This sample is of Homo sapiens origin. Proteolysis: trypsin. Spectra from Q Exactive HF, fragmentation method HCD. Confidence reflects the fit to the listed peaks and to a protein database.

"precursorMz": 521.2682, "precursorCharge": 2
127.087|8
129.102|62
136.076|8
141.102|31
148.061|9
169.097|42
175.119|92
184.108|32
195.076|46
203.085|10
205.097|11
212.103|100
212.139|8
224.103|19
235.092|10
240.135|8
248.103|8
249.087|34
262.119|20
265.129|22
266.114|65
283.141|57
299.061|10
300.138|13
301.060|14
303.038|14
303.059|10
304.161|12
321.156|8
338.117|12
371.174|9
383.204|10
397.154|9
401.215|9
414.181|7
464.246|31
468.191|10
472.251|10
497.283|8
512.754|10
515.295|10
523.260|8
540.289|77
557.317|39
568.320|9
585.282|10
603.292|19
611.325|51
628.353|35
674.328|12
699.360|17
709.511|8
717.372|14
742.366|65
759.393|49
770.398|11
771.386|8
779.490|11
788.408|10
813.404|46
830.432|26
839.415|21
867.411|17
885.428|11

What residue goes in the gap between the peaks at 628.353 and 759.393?
Gap 131.040: methionine (M), residue mass 131.040.

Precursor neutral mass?
1040.522 Da, found by subtracting 1.00728 from the m/z and multiplying the difference by 2.

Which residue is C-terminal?
Arginine, written R.

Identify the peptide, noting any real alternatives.
NPAMAPRER - high, 99%

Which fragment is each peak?
b2 at 212.103 | y1 at 175.119 | y4-17 at 540.289 | y6-17 at 742.366 | b3-17 at 266.114 | b3 at 283.141 | y5-17 at 611.325 | y6 at 759.393 | b2-17 at 195.076 | y7-17 at 813.404 | internal PA at 169.097 | y4 at 557.317 | y5 at 628.353 | a2 at 184.108 | internal PA-28 at 141.102 | y8^2 at 464.246 | y7 at 830.432 | b3-18 at 265.129 | a8 at 839.415 | b8 at 867.411 | internal PAM at 300.138 | y2 at 304.161 | internal PRE at 383.204 | internal AM at 203.085 | precursor-17^2 at 512.754 | b5-17 at 468.191 | b4-17 at 397.154 | internal PAMA at 371.174 | b4 at 414.181